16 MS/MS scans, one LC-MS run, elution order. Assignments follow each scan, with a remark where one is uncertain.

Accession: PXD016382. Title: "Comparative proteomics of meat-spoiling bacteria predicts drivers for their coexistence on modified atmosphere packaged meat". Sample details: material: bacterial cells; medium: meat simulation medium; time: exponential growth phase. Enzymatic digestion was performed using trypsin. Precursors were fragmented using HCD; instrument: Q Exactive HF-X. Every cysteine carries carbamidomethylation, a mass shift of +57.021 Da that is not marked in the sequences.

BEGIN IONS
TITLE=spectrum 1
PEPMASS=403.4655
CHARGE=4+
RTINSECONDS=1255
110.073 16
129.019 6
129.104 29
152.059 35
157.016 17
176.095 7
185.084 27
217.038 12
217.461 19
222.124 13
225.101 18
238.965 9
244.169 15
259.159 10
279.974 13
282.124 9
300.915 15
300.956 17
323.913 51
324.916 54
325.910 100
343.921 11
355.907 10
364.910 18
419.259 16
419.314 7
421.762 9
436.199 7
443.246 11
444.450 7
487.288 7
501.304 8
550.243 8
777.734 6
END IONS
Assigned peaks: imm. H 110.073, y1-H2O 129.104, b2 225.101, y2 244.169, b3 282.124, y7^2 421.762, b5 436.199, y8^2 487.288, y4 501.304, b6 550.243
Match: SHGPGNSMNKVEKPK via the M+1 peak [very high]
Formula: C67H112N22O22S
Calculated mass: 1608.8042 Da
Cleavages seen: 8 of 14
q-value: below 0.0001

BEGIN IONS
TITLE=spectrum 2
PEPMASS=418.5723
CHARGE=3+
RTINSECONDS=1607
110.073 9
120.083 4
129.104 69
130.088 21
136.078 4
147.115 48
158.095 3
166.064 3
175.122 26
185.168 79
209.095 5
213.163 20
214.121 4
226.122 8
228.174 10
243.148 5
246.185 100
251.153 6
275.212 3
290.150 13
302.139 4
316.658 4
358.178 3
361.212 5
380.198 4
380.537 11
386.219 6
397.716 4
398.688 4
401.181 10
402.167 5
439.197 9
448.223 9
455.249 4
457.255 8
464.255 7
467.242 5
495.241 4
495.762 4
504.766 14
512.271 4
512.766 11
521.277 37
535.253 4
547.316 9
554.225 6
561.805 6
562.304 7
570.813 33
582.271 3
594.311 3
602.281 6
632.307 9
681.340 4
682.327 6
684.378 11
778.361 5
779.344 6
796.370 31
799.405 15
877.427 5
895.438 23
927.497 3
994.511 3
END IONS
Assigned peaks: imm. H 110.073, y1-H2O 129.104, y1-NH3 130.088, y1 147.115, a2 185.168, b2 213.163, internal VN 214.121, y2-H2O 228.174, internal NK 243.148, y2 246.185, internal SVD 302.139, internal NKD 358.178, y3 361.212, b7^2 397.716, internal DHSV 439.197, y8-H2O^2 455.249, y8^2 464.255, internal NKDH 495.241, b9-H2O^2 495.762, b9^2 504.766, y9-H2O^2 512.271, y9-NH3^2 512.766, y9^2 521.277, y5 547.316, y10-H2O^2 561.805, y10-NH3^2 562.304, y10^2 570.813, y6 684.378, y7 799.405, y8 927.497
Match: IVNKDHSVDVK [very high]
Formula: C54H92N16O18
Calculated mass: 1252.6776 Da
Precursor mass error: +14.0 ppm
Cleavages seen: 10 of 10
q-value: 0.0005

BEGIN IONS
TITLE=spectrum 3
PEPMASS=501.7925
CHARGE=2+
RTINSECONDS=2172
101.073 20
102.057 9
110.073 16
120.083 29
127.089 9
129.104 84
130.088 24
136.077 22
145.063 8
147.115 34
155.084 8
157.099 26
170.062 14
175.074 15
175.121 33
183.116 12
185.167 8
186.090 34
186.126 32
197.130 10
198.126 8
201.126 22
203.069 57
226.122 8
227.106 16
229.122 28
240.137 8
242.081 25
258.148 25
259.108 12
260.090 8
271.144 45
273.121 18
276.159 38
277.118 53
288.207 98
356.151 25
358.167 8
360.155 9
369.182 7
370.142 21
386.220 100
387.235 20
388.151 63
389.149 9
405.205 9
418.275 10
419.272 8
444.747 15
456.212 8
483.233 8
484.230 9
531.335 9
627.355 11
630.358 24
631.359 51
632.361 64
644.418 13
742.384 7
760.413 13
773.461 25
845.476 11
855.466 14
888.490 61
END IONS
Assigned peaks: imm. E 102.057, y1-H2O 129.104, y1-NH3 130.088, y1 147.115, a2 201.126, b2 229.122, b3 358.167, y6^2 387.235, y7^2 444.747, y4 531.335, b5 627.355, y5 644.418, y6 773.461, b7 855.466, y7 888.490
Match: IDELRLDK via the M+1 peak [very high]
Formula: C43H76N12O15
Calculated mass: 1000.5553 Da
Cleavages seen: 6 of 7
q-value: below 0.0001

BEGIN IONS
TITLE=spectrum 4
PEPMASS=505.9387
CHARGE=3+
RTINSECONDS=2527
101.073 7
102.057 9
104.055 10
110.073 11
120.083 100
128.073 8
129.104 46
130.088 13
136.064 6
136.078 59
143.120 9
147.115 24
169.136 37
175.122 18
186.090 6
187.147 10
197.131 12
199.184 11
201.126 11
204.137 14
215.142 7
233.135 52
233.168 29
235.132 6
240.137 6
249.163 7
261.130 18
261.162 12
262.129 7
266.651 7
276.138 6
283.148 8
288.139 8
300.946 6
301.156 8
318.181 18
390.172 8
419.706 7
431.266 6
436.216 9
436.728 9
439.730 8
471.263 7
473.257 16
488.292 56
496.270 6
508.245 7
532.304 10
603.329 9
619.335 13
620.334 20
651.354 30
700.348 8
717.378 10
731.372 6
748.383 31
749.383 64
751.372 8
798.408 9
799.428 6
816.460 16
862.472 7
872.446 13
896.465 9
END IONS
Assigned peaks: imm. Q 101.073, imm. F 120.083, y1-H2O 129.104, y1-NH3 130.088, imm. Y 136.078, y1 147.115, y2 204.137, b2-NH3 240.137, b4^2 266.651, y3-NH3 301.156, y3 318.181, y4 431.266, y5-NH3 471.263, y5 488.292, b5 603.329, y6 651.354, b6-NH3 700.348, b6 717.378
Match: KQFQANFYGLNGK via the M+1 peak [very high]
Formula: C70H103N19O19
Calculated mass: 1513.7678 Da
Cleavages seen: 9 of 12
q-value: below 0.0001

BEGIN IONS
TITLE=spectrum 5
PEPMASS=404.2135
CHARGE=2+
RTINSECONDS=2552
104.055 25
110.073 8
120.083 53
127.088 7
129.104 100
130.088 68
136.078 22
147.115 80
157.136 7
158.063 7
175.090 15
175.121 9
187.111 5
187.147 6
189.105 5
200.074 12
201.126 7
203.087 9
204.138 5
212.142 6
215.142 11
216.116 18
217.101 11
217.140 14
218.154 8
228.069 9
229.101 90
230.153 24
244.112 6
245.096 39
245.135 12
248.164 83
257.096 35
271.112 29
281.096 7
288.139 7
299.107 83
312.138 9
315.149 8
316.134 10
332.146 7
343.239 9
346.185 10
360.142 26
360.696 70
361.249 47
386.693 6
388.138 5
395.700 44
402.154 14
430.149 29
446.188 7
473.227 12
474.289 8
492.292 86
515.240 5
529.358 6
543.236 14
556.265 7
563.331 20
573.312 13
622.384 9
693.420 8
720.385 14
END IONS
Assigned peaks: imm. M 104.055, imm. F 120.083, y1-H2O 129.104, y1-NH3 130.088, y1 147.115, internal LT-CO 187.147, internal AM 203.087, internal LT 215.142, a2 217.101, internal ML-CO 217.140, b2-NH3 228.069, y2-H2O 230.153, b2 245.096, internal ML 245.135, y2 248.164, a3 288.139, b3-NH3 299.107, b3 316.134, y3-H2O 343.239, internal MLT 346.185, y3 361.249, precursor-NH3^2 395.700, b4-NH3 430.149, y4 492.292, b5-NH3 543.236, y5 563.331
Match: N[Ammonia-loss]FAMLTK [moderate]

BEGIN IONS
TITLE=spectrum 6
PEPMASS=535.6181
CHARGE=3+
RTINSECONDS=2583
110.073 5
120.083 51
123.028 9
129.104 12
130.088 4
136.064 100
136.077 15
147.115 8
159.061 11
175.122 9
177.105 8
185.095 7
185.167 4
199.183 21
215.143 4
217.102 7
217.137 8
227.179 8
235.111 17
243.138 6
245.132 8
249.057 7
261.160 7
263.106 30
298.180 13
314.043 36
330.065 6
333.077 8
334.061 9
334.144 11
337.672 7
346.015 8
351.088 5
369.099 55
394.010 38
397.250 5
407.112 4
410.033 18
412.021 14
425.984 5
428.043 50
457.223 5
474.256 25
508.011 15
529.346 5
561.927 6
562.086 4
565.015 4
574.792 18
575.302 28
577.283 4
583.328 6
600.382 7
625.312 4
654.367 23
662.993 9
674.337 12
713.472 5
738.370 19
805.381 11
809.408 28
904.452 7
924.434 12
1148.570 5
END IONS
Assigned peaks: imm. F 120.083, y1-H2O 129.104, y1-NH3 130.088, y1 147.115, a2 199.183, b2 227.179, y2 261.160, y10^2 574.792, y11^2 625.312, y7 805.381, y8 904.452, y10 1148.570
Match: ILETPFVGEDKN[Deamidated]NK [moderate] / ILETPFVGEDKNN[Deamidated]K [very low]
Localization is not certain.

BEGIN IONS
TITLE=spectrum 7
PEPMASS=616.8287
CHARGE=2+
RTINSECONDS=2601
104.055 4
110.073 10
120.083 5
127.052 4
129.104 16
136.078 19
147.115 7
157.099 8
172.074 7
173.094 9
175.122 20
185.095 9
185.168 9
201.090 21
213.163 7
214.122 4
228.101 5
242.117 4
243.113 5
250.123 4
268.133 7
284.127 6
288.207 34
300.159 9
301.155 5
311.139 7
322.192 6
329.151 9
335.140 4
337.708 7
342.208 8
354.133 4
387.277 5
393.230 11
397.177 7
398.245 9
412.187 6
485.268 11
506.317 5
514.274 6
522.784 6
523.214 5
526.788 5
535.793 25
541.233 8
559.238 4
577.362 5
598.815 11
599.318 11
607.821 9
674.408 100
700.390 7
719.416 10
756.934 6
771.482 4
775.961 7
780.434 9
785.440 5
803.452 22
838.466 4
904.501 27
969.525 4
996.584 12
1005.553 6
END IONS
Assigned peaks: imm. F 120.083, b2 127.052, y1 175.122, b3 228.101, a4 301.155, b4-H2O 311.139, y2 322.192, b4 329.151, y6^2 337.708, y3 393.230, b5-H2O 412.187, y4 506.317, b6-H2O 541.233, precursor-H2O^2 607.821, y6 674.408, y7-H2O 785.440, y7 803.452, y8 904.501, y9 1005.553
Match: S[Dehydrated]GTTTEPALAFR [low] / S[Dehydrated]GTTTEPAIAFR [very low] / SGT[Dehydrated]TTEPAIAFR [very low]

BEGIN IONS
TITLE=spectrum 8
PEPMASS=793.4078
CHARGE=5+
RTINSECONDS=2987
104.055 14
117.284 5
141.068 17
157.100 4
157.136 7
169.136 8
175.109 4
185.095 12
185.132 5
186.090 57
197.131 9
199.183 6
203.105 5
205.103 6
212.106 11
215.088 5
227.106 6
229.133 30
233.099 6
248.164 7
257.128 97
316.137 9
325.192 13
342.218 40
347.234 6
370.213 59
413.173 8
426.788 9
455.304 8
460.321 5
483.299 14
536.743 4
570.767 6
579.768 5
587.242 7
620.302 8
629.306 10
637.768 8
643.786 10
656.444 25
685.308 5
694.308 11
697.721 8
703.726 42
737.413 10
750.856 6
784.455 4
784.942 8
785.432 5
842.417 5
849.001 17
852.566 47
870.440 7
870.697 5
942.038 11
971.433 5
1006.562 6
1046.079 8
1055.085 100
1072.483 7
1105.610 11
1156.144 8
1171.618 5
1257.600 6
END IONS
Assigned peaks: imm. M 104.055, y2 248.164, y3 347.234, y8^2 426.788, y4 460.321, y6 656.444, y16^2 849.001, y8 852.566
Match: GGYAIIFADHGN[Deamidated]SETMTTPEGNPHTAHTTVPVPVIVTK via the M+2 peak [very low] / GGYAIIFADHGNSETMTTPEGN[Deamidated]PHTAHTTVPVPVIVTK via the M+2 peak [very low] / GGYAIIFADHGNSETMTTPEGNPHTAHTTVPVPVIVTK via the M+3 peak [very low]
Deamidation and a 13C precursor both add about 1 Da.

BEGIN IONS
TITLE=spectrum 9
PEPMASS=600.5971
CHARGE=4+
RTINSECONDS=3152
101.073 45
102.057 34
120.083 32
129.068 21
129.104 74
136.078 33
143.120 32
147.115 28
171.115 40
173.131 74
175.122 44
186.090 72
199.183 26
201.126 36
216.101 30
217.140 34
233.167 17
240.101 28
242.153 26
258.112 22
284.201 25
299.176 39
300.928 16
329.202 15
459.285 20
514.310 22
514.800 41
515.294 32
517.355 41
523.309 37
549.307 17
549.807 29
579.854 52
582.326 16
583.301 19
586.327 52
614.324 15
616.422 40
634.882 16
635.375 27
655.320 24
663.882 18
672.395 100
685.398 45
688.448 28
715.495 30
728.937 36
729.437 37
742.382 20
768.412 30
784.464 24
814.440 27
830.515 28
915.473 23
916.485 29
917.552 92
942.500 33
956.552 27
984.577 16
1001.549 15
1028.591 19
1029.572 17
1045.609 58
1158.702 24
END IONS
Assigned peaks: imm. Q 101.073, imm. E 102.057, internal LG-CO 143.120, internal LG 171.115, a2 173.131, y1 175.122, internal GQ 186.090, b2 201.126, internal QS 216.101, internal EQ-H2O 240.101, internal QL 242.153, internal EQ 258.112, internal QLG 299.176, y8^2 459.285, y9-H2O^2 514.310, y9-NH3^2 514.800, y4 517.355, y9^2 523.309, y10^2 579.854, b5 586.327, y5 616.422, y11-H2O^2 634.882, y11-NH3^2 635.375, y12-NH3^2 663.882, y12^2 672.395, b6 685.398, y6 715.495, y13^2 728.937, y13^2 13C 729.437, b7 814.440, y7 830.515, y8 917.552, b8 942.500, y9-NH3 1028.591, y9 1045.609, y10 1158.702
Match: SLKEQVEQLGQLQSDVVTLKR via the M+1 peak [very high]
Formula: C103H180N30O35
Calculated mass: 2397.3227 Da
Cleavages seen: 14 of 20
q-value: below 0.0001

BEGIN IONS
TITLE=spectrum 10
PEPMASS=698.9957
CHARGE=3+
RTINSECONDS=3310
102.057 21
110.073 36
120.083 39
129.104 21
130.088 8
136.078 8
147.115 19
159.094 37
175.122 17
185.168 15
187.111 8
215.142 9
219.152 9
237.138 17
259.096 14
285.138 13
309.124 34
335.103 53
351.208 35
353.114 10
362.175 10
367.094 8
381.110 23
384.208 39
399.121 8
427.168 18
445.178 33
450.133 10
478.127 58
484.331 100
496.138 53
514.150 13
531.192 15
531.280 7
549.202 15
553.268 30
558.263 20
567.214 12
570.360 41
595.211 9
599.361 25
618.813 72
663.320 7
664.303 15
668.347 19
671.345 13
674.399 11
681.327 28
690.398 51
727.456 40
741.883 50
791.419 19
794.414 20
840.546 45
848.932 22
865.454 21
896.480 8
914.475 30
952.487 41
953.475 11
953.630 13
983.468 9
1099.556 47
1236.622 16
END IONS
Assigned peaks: a1 102.057, imm. H 110.073, imm. F 120.083, y1-H2O 129.104, y1-NH3 130.088, y1 147.115, internal VH 237.138, internal HF 285.138, y3 351.208, internal DVF 362.175, b4-H2O 381.110, internal FVH 384.208, b4 399.121, b5-H2O 496.138, b5 514.150, internal FVHF 531.280, y5 553.268, b6-H2O 595.211, y11^2 618.813, y6-H2O 663.320, y6-NH3 664.303, y12^2 668.347, y6 681.327, y13^2 741.883, y14^2 791.419, y7 794.414, y15^2 848.932, y8 865.454, y9 952.487, y18^2 983.468, y10 1099.556, y11 1236.622
Match: EDGD[Dehydrated]DVFVHFSAIQSDGFK [low] / ED[Dehydrated]GDDVFVHFSAIQSDGFK [low] / E[Dehydrated]DGDDVFVHFSAIQSDGFK [very low]
Localization is not certain.

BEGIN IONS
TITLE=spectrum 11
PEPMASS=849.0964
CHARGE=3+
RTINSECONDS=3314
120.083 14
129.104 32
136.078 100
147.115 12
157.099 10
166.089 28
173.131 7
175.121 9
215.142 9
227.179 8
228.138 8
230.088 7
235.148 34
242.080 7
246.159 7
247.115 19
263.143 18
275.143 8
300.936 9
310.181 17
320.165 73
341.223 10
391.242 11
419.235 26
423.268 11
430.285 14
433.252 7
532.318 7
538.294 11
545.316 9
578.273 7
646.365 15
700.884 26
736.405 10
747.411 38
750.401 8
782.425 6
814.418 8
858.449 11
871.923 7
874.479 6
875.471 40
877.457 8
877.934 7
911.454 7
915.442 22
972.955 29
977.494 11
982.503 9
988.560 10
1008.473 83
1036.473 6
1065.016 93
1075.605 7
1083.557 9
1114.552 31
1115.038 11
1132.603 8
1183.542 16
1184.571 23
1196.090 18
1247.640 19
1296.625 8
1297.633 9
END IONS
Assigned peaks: imm. F 120.083, imm. Y 136.078, y1 175.121, y2 246.159, b2 247.115, y4 430.285, y10^2 538.294, y5 545.316, y6 646.365, y7 747.411, y8-NH3 858.449, y8 875.471, y9 988.560, a9 1008.473, b9 1036.473, y11 1132.603, b10 1183.542, y12 1247.640, b11 1296.625, b11 13C 1297.633
Match: VM[Oxidation]LYFHDGGFIN[Deamidated]GSIQTTDALAR via the M+2 peak [high]
Formula: C113H171N29O36S
Calculated mass: 2542.2162 Da
Cleavages seen: 14 of 22

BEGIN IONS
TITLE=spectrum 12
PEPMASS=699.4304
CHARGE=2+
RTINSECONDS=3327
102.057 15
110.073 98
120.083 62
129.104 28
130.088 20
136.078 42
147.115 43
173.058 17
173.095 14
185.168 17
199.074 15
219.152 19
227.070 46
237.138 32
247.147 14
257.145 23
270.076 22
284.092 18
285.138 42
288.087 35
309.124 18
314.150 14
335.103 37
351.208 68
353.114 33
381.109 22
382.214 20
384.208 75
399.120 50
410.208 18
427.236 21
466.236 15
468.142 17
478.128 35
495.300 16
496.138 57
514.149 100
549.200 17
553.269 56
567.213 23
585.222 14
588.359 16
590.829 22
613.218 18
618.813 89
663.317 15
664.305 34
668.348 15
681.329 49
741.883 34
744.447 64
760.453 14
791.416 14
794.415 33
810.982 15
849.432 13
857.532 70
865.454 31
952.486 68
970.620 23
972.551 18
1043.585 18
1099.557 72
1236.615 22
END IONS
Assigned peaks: none made
Match: unassigned

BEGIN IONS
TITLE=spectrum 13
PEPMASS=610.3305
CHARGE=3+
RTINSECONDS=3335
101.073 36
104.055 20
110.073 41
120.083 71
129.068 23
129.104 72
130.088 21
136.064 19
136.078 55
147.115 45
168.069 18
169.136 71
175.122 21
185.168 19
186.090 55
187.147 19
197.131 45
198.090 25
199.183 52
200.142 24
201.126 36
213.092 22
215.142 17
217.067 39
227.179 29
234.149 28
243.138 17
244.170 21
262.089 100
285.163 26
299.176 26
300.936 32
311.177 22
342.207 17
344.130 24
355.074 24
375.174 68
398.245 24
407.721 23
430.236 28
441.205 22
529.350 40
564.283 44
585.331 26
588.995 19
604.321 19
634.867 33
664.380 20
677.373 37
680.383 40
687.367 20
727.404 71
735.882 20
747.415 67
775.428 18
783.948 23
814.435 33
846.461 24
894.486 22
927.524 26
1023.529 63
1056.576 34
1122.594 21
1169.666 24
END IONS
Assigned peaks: imm. Q 101.073, imm. M 104.055, imm. H 110.073, y1-H2O 129.104, y1-NH3 130.088, y1 147.115, b2-CH4SO 198.090, y2 234.149, b2 262.089, internal IGQ 299.176, b3-CH4SO 311.177, internal VLE 342.207, b3 375.174, internal IGQV 398.245, y8^2 407.721, y6 564.283, y11^2 585.331, precursor-NH3^3 604.321, y12^2 634.867, y7 677.373, y14^2 727.404, y15-NH3^2 775.428, y15^2 783.948, y8 814.435, y9 927.524, y10 1056.576
Match: M[Oxidation]NIGQVLELHLGMAASK via the M+1 peak [very high]
Formula: C78H134N22O24S2
Calculated mass: 1826.9383 Da
Cleavages seen: 11 of 16
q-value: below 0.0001

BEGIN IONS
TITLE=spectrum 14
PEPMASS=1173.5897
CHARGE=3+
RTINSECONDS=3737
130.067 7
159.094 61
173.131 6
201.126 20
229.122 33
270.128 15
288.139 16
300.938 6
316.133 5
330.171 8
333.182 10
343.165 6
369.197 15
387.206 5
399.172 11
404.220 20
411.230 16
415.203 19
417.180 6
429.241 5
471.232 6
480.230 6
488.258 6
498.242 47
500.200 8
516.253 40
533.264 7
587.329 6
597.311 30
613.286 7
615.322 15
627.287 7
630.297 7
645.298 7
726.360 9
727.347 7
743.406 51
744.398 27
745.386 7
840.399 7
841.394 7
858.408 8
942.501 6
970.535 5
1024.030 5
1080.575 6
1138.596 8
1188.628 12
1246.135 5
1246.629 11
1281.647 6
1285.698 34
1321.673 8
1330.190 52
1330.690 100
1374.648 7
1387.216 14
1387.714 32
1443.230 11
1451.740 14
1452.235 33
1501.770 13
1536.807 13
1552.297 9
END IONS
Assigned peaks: imm. W 159.094, a2 201.126, b2 229.122, internal WT-H2O 270.128, internal WT 288.139, internal EW 316.133, internal TVE 330.171, y3 333.182, internal VEN 343.165, a3 387.206, internal EWT-H2O 399.172, y4 404.220, internal PLEA 411.230, b3 415.203, internal EWT 417.180, a4 488.258, b4-H2O 498.242, b4 516.253, y5 533.264, a5 587.329, b5-H2O 597.311, b5 615.322, b6-H2O 726.360, y7 743.406, b7-H2O 840.399, b7 858.408, y18^2 942.501, y9 970.535, y19^2 1024.030, y20^2 1080.575, y23^2 1246.135, y23^2 13C 1246.629, y24^2 1281.647, y12 1285.698, y25-NH3^2 1321.673, y15 1536.807
Match: VEWTVENPADTDLYFSIGGHPAFNIPLEAGEK via the M+2 peak [very high]
Formula: C161H234N38O51
Calculated mass: 3515.6885 Da
Cleavages seen: 17 of 31
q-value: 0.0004

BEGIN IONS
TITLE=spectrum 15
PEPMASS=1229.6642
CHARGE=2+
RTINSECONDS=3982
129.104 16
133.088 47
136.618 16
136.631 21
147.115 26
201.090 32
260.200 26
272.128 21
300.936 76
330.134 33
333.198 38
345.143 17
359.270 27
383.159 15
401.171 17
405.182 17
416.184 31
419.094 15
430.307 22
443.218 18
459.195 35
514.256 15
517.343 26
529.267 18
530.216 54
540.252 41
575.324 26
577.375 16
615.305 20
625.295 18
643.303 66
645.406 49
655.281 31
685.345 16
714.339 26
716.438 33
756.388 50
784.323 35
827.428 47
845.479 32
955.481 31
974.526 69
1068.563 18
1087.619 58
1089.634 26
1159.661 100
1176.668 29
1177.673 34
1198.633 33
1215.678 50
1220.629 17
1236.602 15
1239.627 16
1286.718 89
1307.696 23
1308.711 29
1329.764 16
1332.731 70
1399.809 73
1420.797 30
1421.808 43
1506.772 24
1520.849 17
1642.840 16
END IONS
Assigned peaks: y1-H2O 129.104, y1 147.115, y3 359.270, b3 405.182, y4 430.307, b4-NH3 459.195, y5 577.375, y11 1089.634, y12-NH3 1159.661, y12 1176.668, y12 13C 1177.673, y13 1307.696, y14 1420.797, y14 13C 1421.808
Match: QFEAFGADAVLMSGTGPTVFAIVK via the M+2 peak [high]
Formula: C113H174N26O33S
Calculated mass: 2455.2457 Da
Cleavages seen: 9 of 23
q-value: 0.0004

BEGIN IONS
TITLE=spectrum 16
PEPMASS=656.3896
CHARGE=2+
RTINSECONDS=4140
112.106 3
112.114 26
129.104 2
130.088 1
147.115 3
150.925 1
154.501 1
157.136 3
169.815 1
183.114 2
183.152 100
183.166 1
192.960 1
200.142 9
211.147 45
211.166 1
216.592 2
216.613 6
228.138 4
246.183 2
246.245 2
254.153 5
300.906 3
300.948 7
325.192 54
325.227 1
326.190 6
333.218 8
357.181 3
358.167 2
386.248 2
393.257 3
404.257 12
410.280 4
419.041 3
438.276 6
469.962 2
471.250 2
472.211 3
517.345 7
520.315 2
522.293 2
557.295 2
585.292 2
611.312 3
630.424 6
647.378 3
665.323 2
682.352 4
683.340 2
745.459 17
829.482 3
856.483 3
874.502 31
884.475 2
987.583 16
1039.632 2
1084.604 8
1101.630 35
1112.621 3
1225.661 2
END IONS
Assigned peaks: y1-H2O 129.104, y1-NH3 130.088, y1 147.115, a2 183.152, internal LN-CO 200.142, b2 211.147, internal LN 228.138, y2 246.183, b3 325.192, y3 333.218, internal NIE 357.181, internal IED 358.167, y4-H2O 386.248, y4 404.257, a4 410.280, b4 438.276, internal IEDI 471.250, internal NIED 472.211, y5 517.345, y6 630.424, precursor-H2O^2 647.378, b6-NH3 665.323, b6 682.352, y7 745.459, y8-H2O 856.483, y8 874.502, y9 987.583, y10-NH3 1084.604, y10 1101.630
Match: [Delta:H(2)C(2)]-ALNIEDIIASVK [moderate]